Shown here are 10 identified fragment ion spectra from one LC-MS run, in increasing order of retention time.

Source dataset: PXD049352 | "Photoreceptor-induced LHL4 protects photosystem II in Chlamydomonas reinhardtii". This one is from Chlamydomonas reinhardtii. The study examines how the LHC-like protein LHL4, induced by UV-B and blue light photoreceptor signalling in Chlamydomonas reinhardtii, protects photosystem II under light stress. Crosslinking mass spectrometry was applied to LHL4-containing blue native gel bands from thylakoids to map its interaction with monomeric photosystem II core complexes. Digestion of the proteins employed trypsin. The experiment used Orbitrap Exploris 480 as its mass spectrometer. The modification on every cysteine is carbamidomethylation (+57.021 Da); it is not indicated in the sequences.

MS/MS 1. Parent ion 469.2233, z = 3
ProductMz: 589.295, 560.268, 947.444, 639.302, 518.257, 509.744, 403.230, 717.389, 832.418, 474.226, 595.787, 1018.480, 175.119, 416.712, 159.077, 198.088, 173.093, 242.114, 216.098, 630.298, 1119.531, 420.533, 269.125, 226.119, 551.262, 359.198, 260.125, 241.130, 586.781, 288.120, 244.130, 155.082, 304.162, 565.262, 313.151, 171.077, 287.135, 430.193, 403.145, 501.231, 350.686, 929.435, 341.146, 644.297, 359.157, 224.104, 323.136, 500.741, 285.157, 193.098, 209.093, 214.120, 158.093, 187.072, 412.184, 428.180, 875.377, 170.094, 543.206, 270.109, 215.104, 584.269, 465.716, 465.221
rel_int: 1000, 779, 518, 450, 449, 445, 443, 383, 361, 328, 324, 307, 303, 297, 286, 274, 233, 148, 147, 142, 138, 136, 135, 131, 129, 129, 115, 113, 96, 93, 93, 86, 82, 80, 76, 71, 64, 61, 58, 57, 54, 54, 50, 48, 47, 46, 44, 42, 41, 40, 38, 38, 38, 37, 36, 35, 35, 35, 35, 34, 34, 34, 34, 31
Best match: GASATADDKADVER
Est. probability: 0.99
Molecular formula: C55H92N18O25 | Taxon: Chlamydomonas reinhardtii
Peak identities: 155.082 is int AT-H2O, 158.093 is y1-NH3, 159.077 is int AS, 173.093 is int AT, 175.119 is y1, 187.072 is int AD, 198.088 is b3-H2O, 215.104 is int DV, 216.098 is b3, 242.114 is int SAT-H2O, 244.130 is int DK, 260.125 is int SAT, 269.125 is b4-H2O, 270.109 is int TAD-H2O, 287.135 is b4, 288.120 is int TAD, 304.162 is y2, 350.686 is y6-NH3^2+, 359.157 is int DDK, 359.198 is y6^2+, 403.145 is int TADD, 403.230 is y3, 416.712 is y7^2+, 430.193 is int ADDK, 465.221 is y8-H2O^2+, 465.716 is y8-NH3^2+, 474.226 is y8^2+, 500.741 is y9-H2O^2+, 501.231 is y4-NH3, 509.744 is y9^2+, 518.257 is y4, 551.262 is y10-H2O^2+, 560.268 is y10^2+, 586.781 is y11-H2O^2+, 589.295 is y5, 595.787 is y11^2+, 630.298 is y12-H2O^2+, 639.302 is y12^2+, 717.389 is y6, 832.418 is y7, 929.435 is y8-H2O, 947.444 is y8, 1018.480 is y9, 1119.531 is y10

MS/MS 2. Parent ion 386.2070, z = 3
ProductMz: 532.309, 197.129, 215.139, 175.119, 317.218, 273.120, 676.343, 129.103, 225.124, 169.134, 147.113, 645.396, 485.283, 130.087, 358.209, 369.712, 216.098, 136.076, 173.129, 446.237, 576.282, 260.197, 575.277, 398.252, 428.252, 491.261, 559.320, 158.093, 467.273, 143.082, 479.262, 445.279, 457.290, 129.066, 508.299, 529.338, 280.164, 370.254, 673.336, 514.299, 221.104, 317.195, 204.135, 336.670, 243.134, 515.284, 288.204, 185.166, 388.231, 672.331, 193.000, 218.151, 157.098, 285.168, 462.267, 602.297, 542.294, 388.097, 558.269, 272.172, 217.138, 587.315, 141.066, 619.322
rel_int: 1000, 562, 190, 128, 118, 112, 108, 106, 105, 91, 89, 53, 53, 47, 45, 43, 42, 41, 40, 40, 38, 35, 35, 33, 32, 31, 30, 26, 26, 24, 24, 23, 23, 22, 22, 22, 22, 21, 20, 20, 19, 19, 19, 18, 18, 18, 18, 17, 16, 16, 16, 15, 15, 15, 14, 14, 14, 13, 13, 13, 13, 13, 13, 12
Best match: RGALSPEEAAR
Est. probability: 0.90
Molecular formula: C47H81N17O17 | Taxon: Chlamydomonas reinhardtii
Peak identities: 158.093 is y1-NH3, 175.119 is y1, 285.168 is b3, 317.195 is y3, 336.670 is y6^2+, 370.254 is a4, 398.252 is b4, 446.237 is y4, 457.290 is a5, 467.273 is b5-H2O, 485.283 is b5, 575.277 is y5, 672.331 is y6

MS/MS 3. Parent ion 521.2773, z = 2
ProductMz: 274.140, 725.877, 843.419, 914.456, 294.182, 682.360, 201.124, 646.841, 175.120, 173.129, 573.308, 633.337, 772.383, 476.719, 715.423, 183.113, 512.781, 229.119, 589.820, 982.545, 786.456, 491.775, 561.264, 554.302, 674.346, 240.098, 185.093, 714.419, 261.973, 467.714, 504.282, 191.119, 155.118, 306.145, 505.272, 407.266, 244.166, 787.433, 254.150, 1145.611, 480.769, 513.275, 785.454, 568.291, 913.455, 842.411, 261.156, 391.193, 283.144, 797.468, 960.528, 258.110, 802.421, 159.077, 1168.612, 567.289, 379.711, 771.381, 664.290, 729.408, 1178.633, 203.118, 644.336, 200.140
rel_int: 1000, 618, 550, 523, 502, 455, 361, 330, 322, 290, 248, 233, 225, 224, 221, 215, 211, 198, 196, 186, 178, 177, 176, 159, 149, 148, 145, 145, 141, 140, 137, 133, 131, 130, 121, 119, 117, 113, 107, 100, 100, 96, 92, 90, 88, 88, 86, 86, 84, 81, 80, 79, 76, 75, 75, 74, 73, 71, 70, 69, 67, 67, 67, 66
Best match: KAAGFFGTSR
Est. probability: 0.90
Molecular formula: C47H72N14O13 | Taxon: Chlamydomonas reinhardtii
Peak identities: 175.120 is y1, 183.113 is b2-NH3, 200.140 is b2, 254.150 is b3-NH3, 567.289 is y5, 771.381 is y7, 842.411 is y8, 913.455 is y9

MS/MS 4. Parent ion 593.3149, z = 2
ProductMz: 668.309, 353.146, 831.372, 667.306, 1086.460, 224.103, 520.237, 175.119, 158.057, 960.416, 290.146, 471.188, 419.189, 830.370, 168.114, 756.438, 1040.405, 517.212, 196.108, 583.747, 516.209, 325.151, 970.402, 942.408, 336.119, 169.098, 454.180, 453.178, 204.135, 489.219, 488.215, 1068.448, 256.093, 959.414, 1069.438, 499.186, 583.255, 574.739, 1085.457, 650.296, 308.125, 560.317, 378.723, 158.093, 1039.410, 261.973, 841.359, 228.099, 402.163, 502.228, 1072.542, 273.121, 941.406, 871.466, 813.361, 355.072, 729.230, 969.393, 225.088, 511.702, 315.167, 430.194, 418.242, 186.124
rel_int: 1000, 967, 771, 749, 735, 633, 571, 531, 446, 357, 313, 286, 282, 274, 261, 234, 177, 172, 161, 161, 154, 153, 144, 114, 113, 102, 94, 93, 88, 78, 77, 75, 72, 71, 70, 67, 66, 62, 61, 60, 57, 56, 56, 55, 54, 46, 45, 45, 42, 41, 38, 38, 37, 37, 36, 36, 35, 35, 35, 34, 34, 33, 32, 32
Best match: LGGSDPVAAAATR
Est. probability: 0.90
Molecular formula: C49H84N16O18 | Taxon: Chlamydomonas reinhardtii
Peak identities: 158.093 is y1-NH3, 175.119 is y1, 315.167 is b4, 378.723 is y8^2+, 418.242 is y4, 430.194 is b5, 560.317 is y6, 756.438 is y8, 871.466 is y9, 1072.542 is y12

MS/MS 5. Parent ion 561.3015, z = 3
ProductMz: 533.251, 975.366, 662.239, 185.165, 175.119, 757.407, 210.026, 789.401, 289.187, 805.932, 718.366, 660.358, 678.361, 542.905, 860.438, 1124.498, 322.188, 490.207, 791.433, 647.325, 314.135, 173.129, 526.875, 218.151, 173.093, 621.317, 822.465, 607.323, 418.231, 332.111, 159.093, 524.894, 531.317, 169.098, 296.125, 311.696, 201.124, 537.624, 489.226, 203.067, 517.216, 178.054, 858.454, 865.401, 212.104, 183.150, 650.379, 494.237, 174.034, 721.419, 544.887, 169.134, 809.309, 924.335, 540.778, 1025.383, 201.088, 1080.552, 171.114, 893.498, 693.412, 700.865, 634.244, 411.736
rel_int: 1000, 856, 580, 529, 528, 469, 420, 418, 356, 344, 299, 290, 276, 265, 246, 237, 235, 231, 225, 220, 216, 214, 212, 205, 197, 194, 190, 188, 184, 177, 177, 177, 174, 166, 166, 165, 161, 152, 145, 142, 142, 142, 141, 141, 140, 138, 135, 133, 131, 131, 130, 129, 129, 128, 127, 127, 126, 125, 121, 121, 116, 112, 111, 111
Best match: APLRPWTAEELEAAK
Est. probability: 0.99
Molecular formula: C76H120N20O23 | Taxon: Chlamydomonas reinhardtii
Peak identities: 159.093 is W immonium, 169.098 is b2, 201.124 is y2-NH3, 218.151 is y2, 289.187 is y3, 411.736 is b7^2+, 418.231 is y4, 531.317 is y5, 537.624 is y14^3+, 650.379 is int PLRPW, 660.358 is y6, 700.865 is y12^2+, 721.419 is b6, 757.407 is y13^2+, 789.401 is y7, 805.932 is y14^2+, 822.465 is b7, 860.438 is y8, 893.498 is b8

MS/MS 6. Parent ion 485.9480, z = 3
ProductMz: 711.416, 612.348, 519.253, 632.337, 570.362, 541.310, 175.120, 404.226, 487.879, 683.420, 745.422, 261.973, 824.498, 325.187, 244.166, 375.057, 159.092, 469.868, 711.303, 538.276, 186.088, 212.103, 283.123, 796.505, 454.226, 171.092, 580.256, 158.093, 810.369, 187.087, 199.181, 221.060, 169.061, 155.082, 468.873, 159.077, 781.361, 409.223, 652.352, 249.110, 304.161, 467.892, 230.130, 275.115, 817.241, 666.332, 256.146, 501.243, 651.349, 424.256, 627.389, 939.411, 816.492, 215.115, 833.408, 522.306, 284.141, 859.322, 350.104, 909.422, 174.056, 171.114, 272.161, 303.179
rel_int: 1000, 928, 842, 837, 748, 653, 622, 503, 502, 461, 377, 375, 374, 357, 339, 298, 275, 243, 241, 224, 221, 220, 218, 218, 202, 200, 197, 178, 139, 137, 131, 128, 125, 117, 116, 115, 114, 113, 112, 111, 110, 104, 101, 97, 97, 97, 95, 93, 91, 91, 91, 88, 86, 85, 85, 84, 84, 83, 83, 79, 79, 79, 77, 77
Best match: RLGVDAVIIDTAGR
Est. probability: 0.99
Molecular formula: C62H110N20O20
Peak identities: 158.093 is y1-NH3, 171.114 is int LG, 175.120 is y1, 215.115 is y2-NH3, 303.179 is y3, 404.226 is y4, 501.243 is y5-H2O, 519.253 is y5, 541.310 is b5, 612.348 is b6, 632.337 is y6, 683.420 is a7, 711.416 is b7, 745.422 is y7, 796.505 is a8, 824.498 is b8

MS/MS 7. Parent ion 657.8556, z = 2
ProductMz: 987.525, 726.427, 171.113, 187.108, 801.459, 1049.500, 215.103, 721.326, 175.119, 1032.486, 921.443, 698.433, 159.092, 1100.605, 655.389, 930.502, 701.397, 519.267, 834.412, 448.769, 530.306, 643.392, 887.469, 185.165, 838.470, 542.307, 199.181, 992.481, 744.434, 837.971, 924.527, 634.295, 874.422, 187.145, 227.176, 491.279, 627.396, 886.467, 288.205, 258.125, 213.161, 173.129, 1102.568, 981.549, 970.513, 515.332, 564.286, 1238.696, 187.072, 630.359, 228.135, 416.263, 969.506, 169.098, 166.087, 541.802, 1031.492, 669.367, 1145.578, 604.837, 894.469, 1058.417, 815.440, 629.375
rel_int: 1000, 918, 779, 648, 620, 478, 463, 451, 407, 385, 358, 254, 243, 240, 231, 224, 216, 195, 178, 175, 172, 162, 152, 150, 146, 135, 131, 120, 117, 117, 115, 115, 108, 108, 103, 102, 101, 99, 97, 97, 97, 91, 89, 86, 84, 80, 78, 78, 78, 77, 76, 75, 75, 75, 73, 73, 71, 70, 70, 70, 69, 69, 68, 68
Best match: DVLGEGTLNQLR
Est. probability: 0.99
Molecular formula: C55H95N17O20
Peak identities: 171.113 is int LG, 175.119 is y1, 185.165 is int VL-CO, 187.072 is int GE, 187.108 is a2, 213.161 is int VL, 215.103 is b2, 228.135 is int LN, 288.205 is y2, 416.263 is y3, 530.306 is y4, 541.802 is y10-H2O^2+, 643.392 is y5, 726.427 is y6-H2O, 744.434 is y6, 801.459 is y7, 930.502 is y8, 969.506 is y9-H2O, 970.513 is y9-H2O isotope, 987.525 is y9, 1100.605 is y10

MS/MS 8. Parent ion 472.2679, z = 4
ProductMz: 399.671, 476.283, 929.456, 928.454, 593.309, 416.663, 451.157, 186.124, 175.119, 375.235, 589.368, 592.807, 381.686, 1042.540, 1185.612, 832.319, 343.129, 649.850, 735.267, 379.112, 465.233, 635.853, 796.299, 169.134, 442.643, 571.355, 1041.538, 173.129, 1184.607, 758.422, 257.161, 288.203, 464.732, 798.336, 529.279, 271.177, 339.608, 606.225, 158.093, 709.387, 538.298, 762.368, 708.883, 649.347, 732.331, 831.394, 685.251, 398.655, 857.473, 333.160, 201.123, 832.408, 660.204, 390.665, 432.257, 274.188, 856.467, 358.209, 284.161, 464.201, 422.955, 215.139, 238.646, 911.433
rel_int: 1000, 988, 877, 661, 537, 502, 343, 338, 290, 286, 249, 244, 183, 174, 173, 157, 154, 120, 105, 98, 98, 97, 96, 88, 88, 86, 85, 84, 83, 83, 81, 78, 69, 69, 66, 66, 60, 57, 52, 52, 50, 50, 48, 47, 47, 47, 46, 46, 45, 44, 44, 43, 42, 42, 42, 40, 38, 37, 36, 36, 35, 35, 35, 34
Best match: AGKPVERPFSDILTSIR
Est. probability: 0.90
Molecular formula: C84H140N24O25 | Taxon: Chlamydomonas reinhardtii
Peak identities: 158.093 is y1-NH3, 175.119 is y1, 238.646 is y4^2+, 257.161 is b3, 271.177 is y2-NH3, 288.203 is y2, 358.209 is y3-NH3, 375.235 is y3, 476.283 is y4, 571.355 is y5-H2O, 589.368 is y5, 592.807 is b11^2+, 649.347 is b12^2+, 708.883 is y12-NH3^2+, 709.387 is y12-NH3^2+ isotope, 856.467 is b16^2+, 1184.607 is b11

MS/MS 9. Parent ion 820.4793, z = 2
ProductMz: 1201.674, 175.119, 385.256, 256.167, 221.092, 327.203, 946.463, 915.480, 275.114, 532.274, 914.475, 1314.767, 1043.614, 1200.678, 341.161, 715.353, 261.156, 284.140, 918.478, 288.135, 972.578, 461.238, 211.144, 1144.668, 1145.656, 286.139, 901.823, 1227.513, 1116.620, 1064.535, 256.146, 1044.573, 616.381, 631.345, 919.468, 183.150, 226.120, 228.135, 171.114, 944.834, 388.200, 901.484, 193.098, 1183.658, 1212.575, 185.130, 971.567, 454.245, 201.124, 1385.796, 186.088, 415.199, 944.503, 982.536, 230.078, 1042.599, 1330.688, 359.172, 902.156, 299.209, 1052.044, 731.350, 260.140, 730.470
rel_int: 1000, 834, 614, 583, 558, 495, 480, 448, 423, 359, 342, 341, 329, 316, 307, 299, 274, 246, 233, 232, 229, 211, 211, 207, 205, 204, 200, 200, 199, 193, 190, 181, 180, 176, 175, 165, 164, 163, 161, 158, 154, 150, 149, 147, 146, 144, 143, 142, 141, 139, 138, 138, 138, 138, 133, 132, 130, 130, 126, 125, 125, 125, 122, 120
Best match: AALALGTANQLTNILR
Est. probability: 0.90
Molecular formula: C71H126N22O22 | Taxon: Chlamydomonas reinhardtii
Peak identities: 175.119 is y1, 256.167 is b3, 299.209 is a4, 327.203 is b4, 616.381 is y5, 971.567 is y8, 1042.599 is y9, 1183.658 is y11-NH3, 1200.678 is y11
Another precursor seems to contribute: YGLNAVCTHLGCVVPWVAAENK (3+, m/z 820.07): 221.092 is b2, 261.156 is y2, 461.238 is y4, 532.274 is y5, 631.345 is y6, 914.475 is y8

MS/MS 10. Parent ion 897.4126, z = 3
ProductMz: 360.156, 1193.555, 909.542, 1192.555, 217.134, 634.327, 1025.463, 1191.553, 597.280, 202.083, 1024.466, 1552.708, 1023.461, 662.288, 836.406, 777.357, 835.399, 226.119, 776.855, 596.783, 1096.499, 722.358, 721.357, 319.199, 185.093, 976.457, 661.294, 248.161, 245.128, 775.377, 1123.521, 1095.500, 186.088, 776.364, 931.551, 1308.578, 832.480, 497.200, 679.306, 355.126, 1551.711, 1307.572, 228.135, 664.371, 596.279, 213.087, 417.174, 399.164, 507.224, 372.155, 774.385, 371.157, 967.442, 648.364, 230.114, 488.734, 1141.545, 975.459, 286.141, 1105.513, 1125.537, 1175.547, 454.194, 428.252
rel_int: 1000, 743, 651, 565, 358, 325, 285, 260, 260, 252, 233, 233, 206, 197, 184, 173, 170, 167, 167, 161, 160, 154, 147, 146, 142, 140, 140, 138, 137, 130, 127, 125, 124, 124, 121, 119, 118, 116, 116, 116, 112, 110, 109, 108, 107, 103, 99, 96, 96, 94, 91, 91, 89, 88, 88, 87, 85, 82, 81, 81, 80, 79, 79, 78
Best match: QTGTSGFINSFPFDPAGMNSPSMATK
Est. probability: 0.90
Molecular formula: C117H176N30O39S2
Peak identities: 213.087 is b2-NH3, 226.119 is int PAG, 230.114 is b2, 248.161 is y2, 319.199 is y3, 360.156 is int PFD, 371.157 is b4-NH3, 507.224 is int FPFD, 596.279 is y12^2+, 634.327 is y6, 661.294 is b7-H2O, 679.306 is b7, 721.357 is y7, 774.385 is b8-H2O, 835.399 is y8, 975.459 is b10-H2O, 1023.461 is y10, 1024.466 is y10 isotope, 1025.463 is y10 2nd isotope, 1191.553 is y12, 1193.555 is y23-H2O^2+